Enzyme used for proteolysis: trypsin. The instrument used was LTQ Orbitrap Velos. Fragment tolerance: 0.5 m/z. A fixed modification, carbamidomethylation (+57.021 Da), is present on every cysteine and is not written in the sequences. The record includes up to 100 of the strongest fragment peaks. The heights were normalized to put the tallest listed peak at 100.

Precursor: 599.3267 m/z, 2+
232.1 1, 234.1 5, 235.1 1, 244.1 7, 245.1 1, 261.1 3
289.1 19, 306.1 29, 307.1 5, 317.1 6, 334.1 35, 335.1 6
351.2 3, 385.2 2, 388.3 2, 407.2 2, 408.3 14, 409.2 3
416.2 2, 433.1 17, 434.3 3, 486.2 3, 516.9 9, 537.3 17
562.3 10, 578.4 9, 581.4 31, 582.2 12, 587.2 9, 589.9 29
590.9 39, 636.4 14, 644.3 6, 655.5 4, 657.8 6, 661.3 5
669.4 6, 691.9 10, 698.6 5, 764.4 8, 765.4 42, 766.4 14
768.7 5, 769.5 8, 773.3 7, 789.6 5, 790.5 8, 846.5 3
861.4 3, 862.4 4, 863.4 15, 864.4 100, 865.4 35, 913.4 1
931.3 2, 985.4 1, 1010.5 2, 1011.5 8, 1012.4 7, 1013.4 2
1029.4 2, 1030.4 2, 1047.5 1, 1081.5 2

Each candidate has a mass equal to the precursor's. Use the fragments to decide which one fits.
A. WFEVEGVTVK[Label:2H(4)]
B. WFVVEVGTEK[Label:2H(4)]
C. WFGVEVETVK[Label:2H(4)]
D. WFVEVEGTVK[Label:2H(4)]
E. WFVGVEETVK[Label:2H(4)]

Choose D, WFVEVEGTVK[Label:2H(4)]. In terms of matched b and y ions, the counts are 8 for A, 8 for B, 6 for C, 13 for D and 7 for E.

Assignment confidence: confident, 99%
Marked peaks: 351.2 [y3 +TVK[Label:2H(4)]]; 408.3 [y4 +G]; 537.3 [y5 +E]; 636.4 [y6 +V]; 765.4 [y7 +E]; 864.4 [y8 +V]; 1011.5 [y9 +F]; 334.1 [b2 +WF]; 433.1 [b3 +V]; 562.3 [b4 +E]; 661.3 [b5 +V]; 790.5 [b6 +E]; 1047.5 [b9 +GTV]; 846.5 [y8-18]; 317.1 [b2-17]; 416.2 [b3-17]; 644.3 [b5-17]; 773.3 [b6-17]; 306.1 [a2]; 409.2 [y4+i]; 434.3 [b3+i]; 766.4 [y7+i]; 865.4 [y8+i]